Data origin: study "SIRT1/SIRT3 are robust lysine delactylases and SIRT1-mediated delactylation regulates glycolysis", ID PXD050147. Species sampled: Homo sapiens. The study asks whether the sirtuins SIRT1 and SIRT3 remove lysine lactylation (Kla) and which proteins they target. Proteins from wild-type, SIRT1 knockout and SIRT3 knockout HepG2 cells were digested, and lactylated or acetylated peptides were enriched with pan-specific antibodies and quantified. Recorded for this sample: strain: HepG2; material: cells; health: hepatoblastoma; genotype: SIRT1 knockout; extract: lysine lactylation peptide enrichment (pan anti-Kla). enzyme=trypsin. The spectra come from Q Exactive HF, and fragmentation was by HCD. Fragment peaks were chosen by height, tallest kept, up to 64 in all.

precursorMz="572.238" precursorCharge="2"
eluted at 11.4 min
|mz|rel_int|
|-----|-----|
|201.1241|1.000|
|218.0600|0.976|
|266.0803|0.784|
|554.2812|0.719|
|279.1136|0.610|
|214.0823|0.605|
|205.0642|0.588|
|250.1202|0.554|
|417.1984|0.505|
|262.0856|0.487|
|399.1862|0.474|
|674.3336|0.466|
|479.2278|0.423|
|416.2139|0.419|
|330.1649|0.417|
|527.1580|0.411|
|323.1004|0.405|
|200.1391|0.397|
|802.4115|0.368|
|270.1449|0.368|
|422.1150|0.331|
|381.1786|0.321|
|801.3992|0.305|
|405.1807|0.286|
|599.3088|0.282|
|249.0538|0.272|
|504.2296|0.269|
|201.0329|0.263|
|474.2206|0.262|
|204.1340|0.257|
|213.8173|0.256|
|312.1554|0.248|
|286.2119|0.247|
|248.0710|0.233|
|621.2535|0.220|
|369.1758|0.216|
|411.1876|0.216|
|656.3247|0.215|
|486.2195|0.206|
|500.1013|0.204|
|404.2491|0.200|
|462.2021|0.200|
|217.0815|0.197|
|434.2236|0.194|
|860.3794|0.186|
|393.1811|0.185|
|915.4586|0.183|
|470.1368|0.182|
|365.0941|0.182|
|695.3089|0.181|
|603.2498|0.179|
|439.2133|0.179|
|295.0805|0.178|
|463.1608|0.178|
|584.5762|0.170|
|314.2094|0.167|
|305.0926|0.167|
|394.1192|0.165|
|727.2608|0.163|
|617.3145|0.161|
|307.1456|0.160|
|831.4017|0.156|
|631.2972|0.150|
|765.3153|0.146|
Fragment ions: [(201.1241, "b2"), (248.0710, "y2-H2O"), (262.0856, "internal GM[Oxidation]G"), (266.0803, "y2"), (270.1449, "b3-H2O"), (305.0926, "y3-H2O"), (323.1004, "y3"), (365.0941, "internal M[Oxidation]GC[Carbamidomethyl]"), (399.1862, "b4-H2O"), (405.1807, "internal K[Lactyl]GM[Oxidation]"), (411.1876, "b7^2"), (417.1984, "b4"), (422.1150, "internal GM[Oxidation]GC[Carbamidomethyl]"), (462.2021, "internal K[Lactyl]GM[Oxidation]G"), (463.1608, "y5-CH4SO"), (470.1368, "y4"), (474.2206, "internal SEK[Lactyl]G"), (504.2296, "internal SSEK[Lactyl]"), (527.1580, "y5"), (599.3088, "b5-H2O"), (617.3145, "b5"), (656.3247, "b6-H2O"), (674.3336, "b6"), (860.3794, "b8-H2O")]
Suggested sequence: LSSEK[Lactyl]GM[Oxidation]GC[Carbamidomethyl]S, 0.90
Mods: lactylation on K5, oxidation on M7 and carbamidomethylation on C9
Explained intensity: 41%
Species: Homo sapiens
Order not shown by the fragments: L1-S2, S3-E4, C9-S10